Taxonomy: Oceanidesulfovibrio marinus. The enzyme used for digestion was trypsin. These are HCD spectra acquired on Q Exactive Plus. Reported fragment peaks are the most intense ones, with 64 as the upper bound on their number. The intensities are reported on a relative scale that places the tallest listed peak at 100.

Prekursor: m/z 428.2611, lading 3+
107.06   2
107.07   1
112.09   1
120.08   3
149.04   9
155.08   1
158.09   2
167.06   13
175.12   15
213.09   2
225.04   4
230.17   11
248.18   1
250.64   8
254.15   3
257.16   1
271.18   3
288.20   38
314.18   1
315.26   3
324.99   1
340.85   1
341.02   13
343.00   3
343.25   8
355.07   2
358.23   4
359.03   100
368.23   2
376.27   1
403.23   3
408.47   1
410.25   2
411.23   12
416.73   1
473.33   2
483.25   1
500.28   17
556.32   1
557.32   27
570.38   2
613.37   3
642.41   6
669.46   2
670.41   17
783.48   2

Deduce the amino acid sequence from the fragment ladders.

Precursor neutral mass is 1281.761 Da (m/z 428.2611, charge state 3+).

y ladder, starting at 19.018 for water plus a proton, read from the C-terminus:
y1 175.12: +156.10 = R
y2 288.20: +113.08 = L/I
y3 403.23: +115.03 = D
y4 500.28: +97.05 = P
y5 613.37: +113.09 = L/I
Step from the last y ion to MH+: 669.40 = a gap that this step does not resolve

b series, read from the N-terminus, starting from a proton (1.007):
b1 358.23: +357.22 = Q with the terminal +229.16
b ion 557.32: +199.09 = a gap consistent with A + Q
b ion 670.41: +113.09 = L/I

The steps fix [TMT6plex]-Q[199.09 Da]LLPDLR, where a mass stands for residues that they leave open. Leu and Ile weigh the same, so both are written L.

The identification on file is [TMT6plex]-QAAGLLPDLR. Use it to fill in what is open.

- AAG: calculated 199.096, observed 199.09
The whole peptide comes to 1281.761 Da, against 1281.761 measured.

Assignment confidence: very high, 99%
Fragment annotation: immonium R-NH3 at 112.09 | y1-NH3 at 158.09 | y1 at 175.12 | cleaved tag at 230.17 | y4++ at 250.64 | y2-NH3 at 271.18 | y2 at 288.20 | b1 at 358.23 | y3 at 403.23 | y4-NH3 at 483.25 | y4 at 500.28 | b4 at 557.32 | y5 at 613.37 | a5 at 642.41 | b5 at 670.41